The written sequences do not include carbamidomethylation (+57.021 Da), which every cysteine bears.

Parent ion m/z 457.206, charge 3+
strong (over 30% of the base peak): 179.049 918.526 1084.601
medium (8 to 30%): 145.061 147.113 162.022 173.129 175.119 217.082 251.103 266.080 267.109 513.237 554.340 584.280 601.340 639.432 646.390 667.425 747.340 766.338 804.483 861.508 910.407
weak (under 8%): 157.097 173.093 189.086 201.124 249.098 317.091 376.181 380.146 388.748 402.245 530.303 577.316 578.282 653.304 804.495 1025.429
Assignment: SGVTDYYAHNDK
Estimated probability: 0.99
PTMs: none
Intensity explained: 18%
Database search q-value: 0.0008
From protein: Probable methylcrotonoyl-CoA carboxylase beta chain, mitochondrial (mccc-2, P34385)
Specificity: one end was not made by the enzyme
Order taken from the database: S1-G2, V3-T4, N10-D11
Annotation: {"y1": 147.113, "y3": 376.181, "y4": 513.237, "y5": 584.280, "y6": 747.340, "y7": 910.407, "y8": 1025.429, "b2": 145.061}

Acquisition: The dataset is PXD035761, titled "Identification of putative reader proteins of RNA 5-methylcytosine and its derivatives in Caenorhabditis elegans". In terms of species, the sample is from Caenorhabditis elegans. Conditions of this sample: material: whole worm lysate, RNA bait pulldown; time: gravid adult; medium: NGM plates with E. coli HB101. Proteins were subjected to digestion with trypsin. Instrument: Q Exactive. Peaks come from MaxQuant's processed lists, in which most multiply charged fragments are given as 1+.